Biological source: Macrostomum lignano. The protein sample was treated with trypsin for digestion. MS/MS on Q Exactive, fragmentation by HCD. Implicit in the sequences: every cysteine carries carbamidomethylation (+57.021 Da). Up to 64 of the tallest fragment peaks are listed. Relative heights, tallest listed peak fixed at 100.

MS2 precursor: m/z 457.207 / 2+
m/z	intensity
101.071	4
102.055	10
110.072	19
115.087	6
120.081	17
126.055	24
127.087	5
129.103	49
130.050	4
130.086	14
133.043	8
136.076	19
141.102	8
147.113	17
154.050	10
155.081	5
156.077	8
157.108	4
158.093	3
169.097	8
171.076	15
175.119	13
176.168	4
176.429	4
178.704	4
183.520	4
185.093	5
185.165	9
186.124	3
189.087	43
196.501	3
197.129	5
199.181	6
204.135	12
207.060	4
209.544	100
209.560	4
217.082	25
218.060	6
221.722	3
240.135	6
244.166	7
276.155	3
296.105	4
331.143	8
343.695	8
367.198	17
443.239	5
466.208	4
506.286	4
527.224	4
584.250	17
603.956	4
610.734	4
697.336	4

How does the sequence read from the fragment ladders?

Neutral mass 912.399 Da (precursor m/z 457.207, 2+).

Series: y; read from: C-terminus; start: water plus a proton (19.018):
y1 147.113: +128.095 = K
y2 204.135: +57.022 = G
y3 367.198: +163.063 = Y
y4 527.224: +160.026 = C(+57.02)
y5 584.250: +57.026 = G
y6 697.336: +113.086 = L/I
Subtracting the last y ion from MH+: 216.07 = maybe D + T, or E + S; order not shown

Result: [gap 216.07]LGCYGK, incomplete where a mass is shown. I and L are not distinguished.

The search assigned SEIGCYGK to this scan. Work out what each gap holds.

216.07 = SE (calculated 216.075)
Its calculated mass is 912.401 Da, and the precursor gives 912.399.

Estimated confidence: 99%
Annotated peaks: 102.055 immonium E, 129.103 y1-H2O, 130.086 y1-NH3, 133.043 immonium C(cam), 136.076 immonium Y, 147.113 y1, 186.124 y2-H2O, 189.087 a2, 204.135 y2, 217.082 b2, 331.143 int. IGC, 367.198 y3, 527.224 y4, 584.250 y5, 697.336 y6